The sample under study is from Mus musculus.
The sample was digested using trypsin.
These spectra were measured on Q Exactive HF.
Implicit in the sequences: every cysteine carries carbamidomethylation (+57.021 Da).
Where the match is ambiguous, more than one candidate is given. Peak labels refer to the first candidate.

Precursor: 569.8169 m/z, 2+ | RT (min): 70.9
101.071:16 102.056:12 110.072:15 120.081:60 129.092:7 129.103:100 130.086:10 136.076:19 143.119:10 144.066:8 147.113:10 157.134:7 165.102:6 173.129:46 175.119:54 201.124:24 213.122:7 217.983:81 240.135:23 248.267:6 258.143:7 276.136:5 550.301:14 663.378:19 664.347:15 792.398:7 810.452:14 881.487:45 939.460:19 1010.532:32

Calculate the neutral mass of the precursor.
Mass (neutral) 1137.619 Da, computed as (m/z − 1.00728) × 2.

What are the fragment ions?
ion	m/z
y(1) +R	175.12
y(4) +LFD	550.30
y(5) +L	663.38
y(6) +F	810.45
y(7) +A	881.49
y(8) +E	1010.53
b(2) +KE	258.14
b(2)-18	240.14
immonium E	102.06
immonium F	120.08

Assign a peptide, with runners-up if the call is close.
KEAFLLFDR
ID confidence: 0.99

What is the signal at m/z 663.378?
For m/z 663.378, the assignment is y(5): the last 5 residues (LLFDR), charge 1+.

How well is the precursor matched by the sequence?
Expected m/z 569.8164; deviation +0.9 ppm.